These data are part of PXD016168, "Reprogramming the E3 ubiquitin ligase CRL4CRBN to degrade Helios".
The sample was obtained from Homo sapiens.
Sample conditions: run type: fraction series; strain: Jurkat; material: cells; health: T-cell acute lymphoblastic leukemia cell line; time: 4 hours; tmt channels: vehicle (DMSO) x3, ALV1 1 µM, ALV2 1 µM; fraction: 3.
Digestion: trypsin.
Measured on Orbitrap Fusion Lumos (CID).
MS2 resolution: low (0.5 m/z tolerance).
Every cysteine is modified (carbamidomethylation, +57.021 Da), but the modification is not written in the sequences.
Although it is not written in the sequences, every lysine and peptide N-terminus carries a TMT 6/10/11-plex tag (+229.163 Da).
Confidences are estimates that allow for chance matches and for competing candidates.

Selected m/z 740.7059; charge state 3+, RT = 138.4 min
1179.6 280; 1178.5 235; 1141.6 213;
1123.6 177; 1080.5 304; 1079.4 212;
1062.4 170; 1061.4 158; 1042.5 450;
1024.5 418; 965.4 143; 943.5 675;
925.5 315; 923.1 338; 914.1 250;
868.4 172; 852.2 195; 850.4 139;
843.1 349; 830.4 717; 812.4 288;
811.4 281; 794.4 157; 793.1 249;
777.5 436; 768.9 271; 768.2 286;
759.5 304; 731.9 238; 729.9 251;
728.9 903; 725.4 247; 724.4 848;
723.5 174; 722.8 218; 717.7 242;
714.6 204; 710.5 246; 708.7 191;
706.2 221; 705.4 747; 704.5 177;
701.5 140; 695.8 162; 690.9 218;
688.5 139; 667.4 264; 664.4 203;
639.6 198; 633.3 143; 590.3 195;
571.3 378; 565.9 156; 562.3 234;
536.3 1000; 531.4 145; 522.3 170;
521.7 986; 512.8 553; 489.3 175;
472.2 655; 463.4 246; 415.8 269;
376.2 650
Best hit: DDDIAALVVD(-18.01)NGSGMCK, probability 85%
Protein match: Actin, cytoplasmic 1 (ACTB, P60709) | Protein positions: 2-18 | Organism: Homo sapiens | Residues whose order the peaks leave open: D1-A6, D10-N11
Matched peaks:
1179.6 280 = unassigned; 1178.5 235 = y9; 1141.6 213 = b9;
1123.6 177 = b9-H2O; 1080.5 304 = unassigned; 1079.4 212 = y8;
1062.4 170 = y8-NH3; 1061.4 158 = unassigned; 1042.5 450 = b8;
1024.5 418 = unassigned; 965.4 143 = y7-NH3; 943.5 675 = b7;
925.5 315 = b7-H2O; 923.1 338 = b16++; 914.1 250 = b16-H2O++;
868.4 172 = y6; 852.2 195 = unassigned; 850.4 139 = y6-H2O;
843.1 349 = b15++; 830.4 717 = b6; 812.4 288 = b6-H2O;
811.4 281 = y5; 794.4 157 = y5-NH3; 793.1 249 = unassigned;
777.5 436 = b14++; 768.9 271 = unassigned; 768.2 286 = unassigned;
759.5 304 = unassigned; 731.9 238 = unassigned; 729.9 251 = unassigned;
728.9 903 = unassigned; 725.4 247 = y4 iso1; 724.4 848 = y4;
723.5 174 = unassigned; 722.8 218 = unassigned; 717.7 242 = unassigned;
714.6 204 = unassigned; 710.5 246 = unassigned; 708.7 191 = unassigned;
706.2 221 = unassigned; 705.4 747 = b12++; 704.5 177 = unassigned;
701.5 140 = unassigned; 695.8 162 = y11++; 690.9 218 = unassigned;
688.5 139 = unassigned; 667.4 264 = y3; 664.4 203 = unassigned;
639.6 198 = y10++; 633.3 143 = unassigned; 590.3 195 = unassigned;
571.3 378 = b9++; 565.9 156 = unassigned; 562.3 234 = b9-H2O++;
536.3 1000 = y2; 531.4 145 = unassigned; 522.3 170 = unassigned;
521.7 986 = b8++; 512.8 553 = b8-H2O++; 489.3 175 = unassigned;
472.2 655 = unassigned; 463.4 246 = unassigned; 415.8 269 = unassigned;
376.2 650 = y1